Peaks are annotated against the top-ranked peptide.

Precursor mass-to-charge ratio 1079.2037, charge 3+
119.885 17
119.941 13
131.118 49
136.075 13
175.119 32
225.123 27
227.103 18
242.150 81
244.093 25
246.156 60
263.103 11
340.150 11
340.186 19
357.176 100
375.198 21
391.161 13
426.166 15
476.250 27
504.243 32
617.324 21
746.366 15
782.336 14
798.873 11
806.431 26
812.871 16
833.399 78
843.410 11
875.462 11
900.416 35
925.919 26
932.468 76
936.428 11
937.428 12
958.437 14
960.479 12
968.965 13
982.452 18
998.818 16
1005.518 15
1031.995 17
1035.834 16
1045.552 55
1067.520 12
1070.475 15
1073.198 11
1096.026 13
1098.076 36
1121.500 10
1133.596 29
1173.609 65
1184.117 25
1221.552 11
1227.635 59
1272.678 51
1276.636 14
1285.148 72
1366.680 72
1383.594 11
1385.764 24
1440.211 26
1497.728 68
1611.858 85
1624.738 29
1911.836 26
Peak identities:
mz,ion
175.12,y1 +R
375.20,y3 +AE
617.32,y5 +LE
746.37,y6 +E
833.40,y7 +S
932.47,y8 +V
1045.55,y9 +L
1173.61,y10 +Q
1272.68,y11 +V
1385.76,y12 +I
1611.86,y14 +PE
806.43,y14(2+)
1005.52,y17(2+) +FNH
1098.08,y19(2+) +GK
1133.60,y20(2+) +A
1184.12,y21(2+) +T
1227.64,y22(2+) +S
1285.15,y23(2+) +D
1440.21,y25(2+) +FY
960.48,y25(3+)
1497.73,y26(2+) +D
998.82,y26(3+)
242.15,b2 +LQ
357.18,b3 +D
504.24,b4 +F
782.34,b6 +YD
1624.74,b14
812.87,b14(2+)
925.92,b16(2+) +PE
1032.00,b18(2+) +IV
1096.03,b19(2+) +Q
1366.68,b24(2+)
1276.64,y23-17(2+)
225.12,b2-17
340.15,b3-17
476.25,a4
1073.20,precursor-18(3+)
227.10,PE internal
244.09,QD internal
263.10,DF internal
340.19,PEI internal
391.16,QDF internal
426.17,DFY internal
136.08,Imm-Y
Top candidate: LQDFYDSTAGKFNHPEIVQLVSELEAER, probability 0.99
Modifications: none
Chemical formula: C144H219N37O48
Error: +1.8 ppm
Explained intensity: 80%
Bond coverage: 21 of 27
Protein's organism: Homo sapiens
Measured neutral mass: 3234.589 Da

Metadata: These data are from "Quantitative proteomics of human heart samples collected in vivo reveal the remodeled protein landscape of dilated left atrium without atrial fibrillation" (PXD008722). The sample originates from Homo sapiens. The sample: material: right atrium biopsy; clinical group: mitral valve regurgitation; fraction: 1. Enzyme used for proteolysis: trypsin. Measured on Q Exactive (HCD).